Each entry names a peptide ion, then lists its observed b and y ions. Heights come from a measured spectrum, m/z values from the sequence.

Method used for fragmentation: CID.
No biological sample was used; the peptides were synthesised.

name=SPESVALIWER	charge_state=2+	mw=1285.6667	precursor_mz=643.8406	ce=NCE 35
m/e  rel_int  Annotation
304.162  7  y2
314.135  8  b3
401.167  5  b4
490.241  56  y3
500.235  14  b5
551.798  1  y9++
571.272  19  b6
600.325  10  y10++
603.325  47  y4
684.356  18  b7
716.409  43  y5
787.446  100  y6
797.440  26  b8
886.515  17  y7
973.547  21  y8
983.520  6  b9
1102.589  7  y9
1112.562  5  b10
END

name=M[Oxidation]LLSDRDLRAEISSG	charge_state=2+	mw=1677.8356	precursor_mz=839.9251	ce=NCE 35
m/e  rel_int  Annotation
552.294  88  y10++
658.835  12  b11++
832.452  100  y8
847.398  38  b7
1103.580  12  y10
END

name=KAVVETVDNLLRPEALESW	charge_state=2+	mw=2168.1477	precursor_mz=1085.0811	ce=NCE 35
m/e  rel_int  Annotation
398.276  3  b4
527.319  5  b5
534.256  1  y4
605.293  2  y5
628.366  5  b6
669.891  4  b12++
727.435  8  b7
782.938  7  b14++
818.457  12  b15++
831.388  62  y7
842.462  21  b8
874.999  29  b16++
939.520  60  b17++
956.505  3  b9
983.036  43  b18++
987.489  42  y8
1069.589  8  b10
1100.573  18  y9
1182.673  26  b11
1213.658  7  y10
1327.700  27  y11
1338.774  100  b12
1442.727  19  y12
1541.796  7  y13
1564.869  6  b14
1635.906  4  b15
1642.844  10  y14
1748.990  2  b16
1771.886  7  y15
1870.954  5  y16
1970.023  1  y17
END

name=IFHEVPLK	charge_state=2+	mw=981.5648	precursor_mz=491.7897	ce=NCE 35
m/e  rel_int  Annotation
147.113  1  y1
261.160  5  b2
357.250  9  y3
361.713  100  y6++
398.219  10  b3
418.737  2  b7++
435.248  24  y7++
456.318  7  y4
527.261  4  b4
585.361  14  y5
626.330  8  b5
722.420  30  y6
723.382  11  b6
836.466  5  b7
869.488  2  y7
END

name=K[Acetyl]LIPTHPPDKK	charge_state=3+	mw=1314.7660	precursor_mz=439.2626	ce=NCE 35
m/e  rel_int  Annotation
142.602  5  b2++
147.113  7  y1
195.621  7  y3++
199.144  4  b3++
275.208  55  y2
284.197  60  b2
292.674  20  y5++
361.203  5  y6++
366.724  25  b6++
390.235  2  y3
397.281  70  b3
411.727  3  y7++
415.250  1  b7++
460.253  52  y8++
487.287  5  y4
516.795  100  y9++
521.290  92  b9++
573.338  8  y10++
584.340  33  y5
585.338  25  b10++
595.381  6  b5
732.440  18  b6
1041.573  1  b9
END

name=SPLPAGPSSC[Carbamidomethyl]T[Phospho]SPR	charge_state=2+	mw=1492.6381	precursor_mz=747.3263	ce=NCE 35
m/e  rel_int  Annotation
272.172  11  y2
298.176  8  b3
359.204  13  y3
395.229  3  b4
466.266  6  b5
486.186  16  y8++
514.697  4  y9++
523.287  6  b6
550.216  52  y10++
598.742  100  y11++
620.340  2  b7
655.284  39  y12++
700.248  4  y5
703.810  10  y13++
707.372  6  b8
787.280  3  y6
794.404  2  b9
874.312  2  y7
954.435  2  b10
971.365  10  y8
1028.387  15  y9
1099.424  8  y10
1135.449  2  b11
1196.477  20  y11
1222.481  3  b12
1309.561  2  y12
END

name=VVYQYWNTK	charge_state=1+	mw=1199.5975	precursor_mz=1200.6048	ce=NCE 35
m/e  rel_int  Annotation
362.203  10  y3
490.266  9  b4
548.283  78  y4
653.329  40  b5
711.346  78  y5
839.409  77  b6
953.452  24  b7
1002.468  100  y7
1054.499  29  b8
1101.536  6  y8
END

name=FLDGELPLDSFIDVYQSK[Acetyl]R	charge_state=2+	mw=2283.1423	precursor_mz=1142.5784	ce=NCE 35
m/e  rel_int  Annotation
376.187  1  b3
432.257  6  y3
433.208  1  b4
560.315  11  y4
562.251  8  b5
675.335  15  b6
723.378  39  y5
772.388  2  b7
805.415  11  y13++
822.447  13  y6
861.957  11  y14++
885.472  4  b8
937.474  36  y7
954.989  2  y16++
1000.499  8  b9
1012.502  3  y17++
1050.558  15  y8
1069.044  2  y18++
1087.531  4  b10
1197.626  11  y9
1234.599  5  b11
1284.658  22  y10
1347.683  9  b12
1399.685  16  y11
1462.710  4  b13
1512.769  3  y12
1561.778  9  b14
1609.822  100  y13
1722.906  9  y14
1724.842  5  b15
1852.900  2  b16
END

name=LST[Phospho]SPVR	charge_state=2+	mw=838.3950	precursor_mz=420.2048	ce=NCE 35
m/e  rel_int  Annotation
175.119  11  y1
201.123  36  b2
229.640  6  y4++
274.187  3  y2
320.147  2  y5++
363.663  20  y6++
371.240  100  y3
382.137  29  b3
458.272  72  y4
469.169  5  b4
639.286  33  y5
665.291  4  b6
726.318  38  y6
END

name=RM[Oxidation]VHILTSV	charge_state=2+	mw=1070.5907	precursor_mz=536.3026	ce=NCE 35
m/e  rel_int  Annotation
205.118  10  y2
270.639  18  b4++
306.166  17  y3
327.181  54  b5++
383.723  85  b6++
403.212  7  b3
419.250  11  y4
434.247  100  b7++
477.763  35  b8++
540.271  35  b4
653.355  62  b5
669.393  4  y6
766.439  77  b6
867.487  8  b7
END

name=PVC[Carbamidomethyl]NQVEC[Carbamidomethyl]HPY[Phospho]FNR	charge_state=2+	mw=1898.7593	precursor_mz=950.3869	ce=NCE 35
m/e  rel_int  Annotation
357.159  2  b3
436.230  1  y3
471.202  3  b4
599.261  4  b5
679.260  3  y4
698.329  5  b6
715.290  2  y10++
732.775  1  b11++
772.311  3  y11++
776.313  46  y5
806.310  2  b12++
827.372  6  b7
852.326  15  y12++
863.331  2  b13++
901.861  100  y13++
913.372  13  y6
987.402  2  b8
1073.402  7  y7
1124.461  32  b9
1202.445  7  y8
1221.514  2  b10
1301.513  5  y9
1464.544  1  b11
1543.615  1  y11
1611.612  2  b12
1725.655  2  b13
END

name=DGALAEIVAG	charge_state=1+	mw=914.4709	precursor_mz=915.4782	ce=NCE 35
m/e  rel_int  Annotation
557.257  4  b6
670.341  20  b7
769.409  50  b8
840.446  100  b9
END

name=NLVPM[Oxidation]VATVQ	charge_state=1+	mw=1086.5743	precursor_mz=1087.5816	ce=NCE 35
m/e  rel_int  Annotation
517.298  2  y5
571.291  2  b5
670.359  4  b6
741.396  6  b7
761.386  100  y7
842.444  9  b8
860.455  8  y8
941.512  48  b9
END